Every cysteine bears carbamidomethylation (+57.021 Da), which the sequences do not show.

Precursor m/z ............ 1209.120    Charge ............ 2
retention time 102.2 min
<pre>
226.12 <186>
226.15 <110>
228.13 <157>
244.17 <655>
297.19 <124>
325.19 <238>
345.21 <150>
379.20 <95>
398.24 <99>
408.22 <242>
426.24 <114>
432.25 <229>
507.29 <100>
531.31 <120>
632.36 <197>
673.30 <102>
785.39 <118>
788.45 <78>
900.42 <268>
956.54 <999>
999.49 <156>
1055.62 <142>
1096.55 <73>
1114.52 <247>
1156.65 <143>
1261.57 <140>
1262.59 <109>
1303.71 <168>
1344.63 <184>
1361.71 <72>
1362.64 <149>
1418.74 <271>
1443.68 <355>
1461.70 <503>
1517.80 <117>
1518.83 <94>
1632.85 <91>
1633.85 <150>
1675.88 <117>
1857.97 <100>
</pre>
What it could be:
1) LNLGYSHDVDFTVPAGVTVSTPK, probability 0.99
Mods: none
Chemical formula: C109H169N27O35
Calculated mass: 2416.2274 Da
Cleavages seen: 15 of 22
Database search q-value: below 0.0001
Protein match: Large ribosomal subunit protein uL6 (rplF, Q5LW43)
Organism: Ruegeria pomeroyi
Measured neutral mass: 2416.225 Da
Order taken from the database: L1-N2, L3-G4, Y5-H7, P14-A15, G16-V17, P22-K23
Interpreted peaks: y(2) (244.17), y(3) (345.21), y(4) (432.25), y(5) (531.31), y(6) (632.36), y(8) (788.45), y(10) (956.54), y(11) (1055.62), y(12) (1156.65), y(13) (1303.71), y(14) (1418.74), y(16) (1632.85), b(2) (228.13), b(4) (398.24), b(7) (785.39), b(8) (900.42), b(9) (999.49), b(10) (1114.52), b(11) (1261.57), b(12) (1362.64), b(13) (1461.70), y(2)-H2O (226.15), b(12)-H2O (1344.63), b(12)-NH3++ (673.30), b(13)-H2O (1443.68), int(PAG) (226.12), int(VPAG) (325.19), int(PAGVT) (426.24), y(16) iso1 (1633.85)

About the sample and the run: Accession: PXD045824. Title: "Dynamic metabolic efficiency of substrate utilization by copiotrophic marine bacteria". Organisms in this study: Alteromonas macleodii and Ruegeria pomeroyi DSS-3. Experimental condition: strain: DSS-3; material: cells; medium: acetate. The proteins had been digested by trypsin. Spectra were acquired on Orbitrap Fusion.